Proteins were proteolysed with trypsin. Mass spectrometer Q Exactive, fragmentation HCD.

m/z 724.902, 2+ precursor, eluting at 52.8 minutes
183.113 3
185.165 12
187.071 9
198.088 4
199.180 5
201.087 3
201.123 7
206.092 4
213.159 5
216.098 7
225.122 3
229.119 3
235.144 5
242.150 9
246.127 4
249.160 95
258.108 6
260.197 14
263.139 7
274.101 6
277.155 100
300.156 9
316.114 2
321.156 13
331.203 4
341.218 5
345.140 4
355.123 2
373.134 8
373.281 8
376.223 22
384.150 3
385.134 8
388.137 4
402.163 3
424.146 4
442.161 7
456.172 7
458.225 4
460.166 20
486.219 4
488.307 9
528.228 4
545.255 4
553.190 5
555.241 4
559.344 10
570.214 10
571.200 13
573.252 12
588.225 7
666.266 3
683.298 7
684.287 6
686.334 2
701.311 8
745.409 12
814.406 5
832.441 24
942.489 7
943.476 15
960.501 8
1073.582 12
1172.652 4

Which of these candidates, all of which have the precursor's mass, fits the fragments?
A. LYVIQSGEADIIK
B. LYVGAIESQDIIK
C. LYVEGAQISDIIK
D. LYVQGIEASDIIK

LYVIQSGEADIIK, choice A. Series b and y, matched ions: 11 for A, 8 for B, 7 for C and 7 for D.

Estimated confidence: 99%
Labelled peaks: 260.197 y_2, 373.281 y_3, 488.307 y_4, 559.344 y_5, 745.409 y_7, 832.441 y_8, 960.501 y_9, 1073.582 y_10, 1172.652 y_11, 277.155 b_2, 376.223 b_3, 942.489 y_9-H2O, 249.160 a_2, 185.165 int VI-CO, 187.071 int GE, 198.088 int QS-H2O, 201.087 int EA, 201.123 int DI-CO, 213.159 int VI, 216.098 int QS, 229.119 int DI, 235.144 int YV-CO, 242.150 int IQ, 258.108 int GEA, 263.139 int YV, 274.101 int SGE, 300.156 int ADI, 316.114 int EAD, 341.218 int VIQ, 345.140 int SGEA, 373.134 int GEAD, 402.163 int QSGE